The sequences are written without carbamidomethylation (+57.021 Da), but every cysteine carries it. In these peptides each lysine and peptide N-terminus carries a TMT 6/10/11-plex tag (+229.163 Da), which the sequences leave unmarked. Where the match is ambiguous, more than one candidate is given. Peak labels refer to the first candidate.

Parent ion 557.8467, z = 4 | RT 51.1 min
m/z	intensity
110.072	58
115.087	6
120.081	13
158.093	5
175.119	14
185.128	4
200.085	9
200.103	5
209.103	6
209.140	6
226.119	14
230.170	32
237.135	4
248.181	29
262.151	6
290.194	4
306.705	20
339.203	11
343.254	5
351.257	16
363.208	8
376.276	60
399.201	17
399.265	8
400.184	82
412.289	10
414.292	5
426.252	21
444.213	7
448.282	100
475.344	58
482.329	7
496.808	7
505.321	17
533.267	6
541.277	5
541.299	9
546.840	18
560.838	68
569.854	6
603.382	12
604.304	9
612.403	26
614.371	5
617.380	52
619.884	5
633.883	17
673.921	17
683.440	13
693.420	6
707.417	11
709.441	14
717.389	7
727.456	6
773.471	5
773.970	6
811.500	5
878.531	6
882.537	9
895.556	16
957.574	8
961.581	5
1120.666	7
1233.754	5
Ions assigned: {"376.276": "y1+ +K", "475.344": "y2+ +V", "612.403": "y3+ +H", "306.705": "y3++", "683.440": "y4+ +A", "811.500": "y5+ +Q", "882.537": "y6+ +A", "343.254": "b1+ +I", "895.556": "b6+", "448.282": "b6++", "496.808": "b7++ +P", "1120.666": "b8+ +Q", "560.838": "b8++", "1233.754": "b9+ +L", "617.380": "b9++", "673.921": "b10++ +I", "709.441": "b11++ +A", "773.471": "b12++ +Q", "482.329": "b2-NH3+", "290.194": "b3-NH3++", "878.531": "b6-NH3+", "185.128": "internal LA", "200.103": "internal AQ", "209.103": "internal AH", "209.140": "internal HV-CO", "226.119": "internal PQ", "237.135": "internal HV", "339.203": "internal PQL", "110.072": "imm. H", "230.170": "whole tag", "773.970": "b12++ isotope"}
Proposed peptide: IRPLADPQLIAQAHVK
Match probability: 99%
Modifications: only the fixed ones; Calculated monoisotopic mass: 2227.3571 Da; Explained intensity: 62%; Backbone bonds with an ion: 11 of 15; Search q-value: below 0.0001; Stretches of unproven order: R2-D6

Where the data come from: The origin of the sample is Synechococcus elongatus PCC 7942 = FACHB-805. Conditions of this sample: strain: PCC 7942; method: TMT labelling, nanoLC-MS/MS Q Exactive HF-X, HCD DDA; mixed conditions: uninduced, 2 h induced, 4 h induced degron system (3 replicates each). enzyme=trypsin.